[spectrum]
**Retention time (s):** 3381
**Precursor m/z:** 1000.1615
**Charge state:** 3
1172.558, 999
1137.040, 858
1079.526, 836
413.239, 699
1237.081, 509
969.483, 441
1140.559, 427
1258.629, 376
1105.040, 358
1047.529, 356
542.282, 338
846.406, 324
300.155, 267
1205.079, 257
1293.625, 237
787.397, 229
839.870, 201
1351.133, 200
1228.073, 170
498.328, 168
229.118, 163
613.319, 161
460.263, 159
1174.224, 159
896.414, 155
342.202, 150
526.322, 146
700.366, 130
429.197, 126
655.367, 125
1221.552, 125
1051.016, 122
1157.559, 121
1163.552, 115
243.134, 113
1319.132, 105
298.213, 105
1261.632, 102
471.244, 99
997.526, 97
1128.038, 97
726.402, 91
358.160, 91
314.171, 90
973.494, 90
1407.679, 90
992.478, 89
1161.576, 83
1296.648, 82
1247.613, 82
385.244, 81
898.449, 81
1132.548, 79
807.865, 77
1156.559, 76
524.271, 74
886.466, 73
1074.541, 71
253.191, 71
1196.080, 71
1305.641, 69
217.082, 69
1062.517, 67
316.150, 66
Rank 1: LALDLEAN[+0.9840]GVPIIGTSPDM[+15.9949]IDAAEDRER
Confidence in the match: 99%
Runners-up: n/a
Modified residues: deamidation on N8 and oxidation on M19 | Precursor mass error: +0.9 ppm | Explained intensity: 75% | Bonds covered: 14 of 27 | Protein: Carbamoyl phosphate synthase large chain (carB2, Q0K8Y0) | Location: 654-681 | Neutral mass: 2997.463 Da
Interpreted peaks:
229.12 internal LD
243.13 internal LE
298.21 b3
300.16 internal ALD
314.17 internal LEA
342.20 internal LDL
358.16 internal DLE
385.24 a4
413.24 b4
429.20 internal DLEA
460.26 y3
471.24 internal LDLE
498.33 a5
526.32 b5
655.37 b6
726.40 b7
839.87 y15 2+
846.41 y7
896.41 y16 2+
898.45 b9
992.48 y18-H2O 2+
997.53 b10
1047.53 y20-CH4SO 2+
1051.02 y19 2+
1079.53 y20 2+
1105.04 y21-CH4SO 2+
1128.04 y21-H2O 2+
1137.04 y21 2+
1140.56 y22-CH4SO 2+
1157.56 y10-CH4SO
1163.55 y22-H2O 2+
1172.56 y22 2+
1205.08 y23-CH4SO 2+
1221.55 y10
1228.07 y23-H2O 2+
1237.08 y23 2+
1293.63 y24 2+
1319.13 y25-CH4SO 2+
1351.13 y25 2+
1407.68 y26 2+

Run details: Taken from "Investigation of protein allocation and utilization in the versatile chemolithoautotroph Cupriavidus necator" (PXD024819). The sample material stems from Cupriavidus necator H16. Experimental condition: strain: H16 (DSM 428); genome: GCA_000009285.2; material: whole cells; setting: chemostat steady state; medium: minimal medium, ammonium limitation (fructose carbon source); dilution rate: 0.20 per hour. Digestion enzyme: trypsin. MS2 spectra: HCD, acquired on Q Exactive HF.